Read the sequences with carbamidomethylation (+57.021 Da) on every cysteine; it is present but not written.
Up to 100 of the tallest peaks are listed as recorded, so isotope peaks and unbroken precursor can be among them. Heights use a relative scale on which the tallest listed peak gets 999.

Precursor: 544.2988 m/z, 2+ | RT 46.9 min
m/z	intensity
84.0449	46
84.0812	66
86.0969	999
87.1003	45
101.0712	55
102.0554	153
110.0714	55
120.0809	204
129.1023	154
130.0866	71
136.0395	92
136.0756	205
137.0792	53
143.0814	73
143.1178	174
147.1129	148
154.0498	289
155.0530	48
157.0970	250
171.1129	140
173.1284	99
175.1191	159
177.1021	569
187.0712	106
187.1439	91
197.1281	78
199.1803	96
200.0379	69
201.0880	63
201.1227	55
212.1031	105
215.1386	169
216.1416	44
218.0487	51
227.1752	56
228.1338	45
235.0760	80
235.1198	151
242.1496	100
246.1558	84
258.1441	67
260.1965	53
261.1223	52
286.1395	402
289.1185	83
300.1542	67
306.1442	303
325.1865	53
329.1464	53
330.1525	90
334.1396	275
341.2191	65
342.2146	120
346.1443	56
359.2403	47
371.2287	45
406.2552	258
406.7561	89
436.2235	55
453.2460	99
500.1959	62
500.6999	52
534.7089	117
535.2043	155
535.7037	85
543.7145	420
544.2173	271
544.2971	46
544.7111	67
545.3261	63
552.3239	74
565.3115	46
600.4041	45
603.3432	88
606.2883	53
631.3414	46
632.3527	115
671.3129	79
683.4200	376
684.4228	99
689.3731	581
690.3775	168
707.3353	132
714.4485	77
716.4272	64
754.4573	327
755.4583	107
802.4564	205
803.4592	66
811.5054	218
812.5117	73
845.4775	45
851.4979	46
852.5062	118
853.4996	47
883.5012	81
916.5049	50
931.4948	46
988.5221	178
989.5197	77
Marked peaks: immonium E-H2O at 84.04 | immonium L/I at 86.10 | immonium L/I M+1 at 87.10 | immonium E at 102.06 | a2 at 129.10 | b2 at 157.10 | y1 at 175.12 | y2 at 246.16 | a3 at 258.14 | b3 at 286.14 | internal GEI at 300.15 | y3-NH3 at 342.21 | y3 at 359.24 | p++ at 544.30 | y5 at 632.35 | y6 at 689.37 | y6 M+1 at 690.38 | y7 at 802.46 | y7 M+1 at 803.46 | y8 at 931.49 | y9 at 988.52 | y9 M+1 at 989.52
Top hit: VGEIGSWLAR
ID confidence: firm
Modified residues: none
Chemical formula: C49H78N14O14
Calculated monoisotopic mass: 1086.5822 Da
Intensity explained: 31%
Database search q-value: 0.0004
Protein: ATP synthase subunit f, mitochondrial (PSYICH_LOCUS3112, A0A9P0CMG5)
Order not fixed by the main ion series: S6-W7
Another precursor seems to contribute: HPELETIPNLQVIK/3 at m/z 544.31, with y1 at 147.11 | b2 at 235.12 | y2 at 260.20 | y5 at 600.40 | b5 at 606.29 | b6 at 707.34 | y6 at 714.45 | y7 at 811.51

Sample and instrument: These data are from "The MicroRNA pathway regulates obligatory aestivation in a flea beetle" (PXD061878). Species of origin: Psylliodes chrysocephalus. Sample conditions: material: whole body, adult females (pool of 4). Enzyme: trypsin. Instrument and fragmentation method: Q Exactive, HCD.